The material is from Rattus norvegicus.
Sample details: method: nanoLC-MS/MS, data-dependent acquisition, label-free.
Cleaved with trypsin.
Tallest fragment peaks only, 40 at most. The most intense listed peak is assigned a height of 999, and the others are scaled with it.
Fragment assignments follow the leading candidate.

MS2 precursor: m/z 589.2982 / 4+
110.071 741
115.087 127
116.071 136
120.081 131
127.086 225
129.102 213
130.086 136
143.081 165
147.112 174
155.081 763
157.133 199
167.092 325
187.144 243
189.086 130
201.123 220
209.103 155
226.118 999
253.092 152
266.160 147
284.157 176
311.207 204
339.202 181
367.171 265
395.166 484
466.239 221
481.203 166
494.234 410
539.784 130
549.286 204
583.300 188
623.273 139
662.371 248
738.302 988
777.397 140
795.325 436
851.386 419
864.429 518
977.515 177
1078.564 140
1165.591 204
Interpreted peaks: y1 = 147.112, y4 = 549.286, y5 = 662.371, y6 = 777.397, y7 = 864.429, y8 = 977.515, y9 = 1078.564, y9 2+ = 539.784, y10 = 1165.591, y10 2+ = 583.300, b2 = 143.081, b4 = 395.166, b5 = 494.234, b6 = 623.273, b7 = 738.302, b8 = 851.386, y1-H2O = 129.102, y1-NH3 = 130.086, y2-H2O = 266.160, a2 = 115.087, a4 = 367.171, a5 = 466.239, internal-PG-CO = 127.086, internal-PG = 155.081, internal-ST = 189.086, internal-LS = 201.123, internal-AH = 209.103, internal-PGA = 226.118, internal-DH = 253.092, internal-LPGA = 339.202, internal-DHVE = 481.203, Imm-H = 110.071
Best match: AADHVEDLPGALSTLSDLH[+57.0215]AHK (55%) or AADHVEDLPGALSTLSDLHAH[+57.0215]K (20%)
Observed mass: 2353.164 Da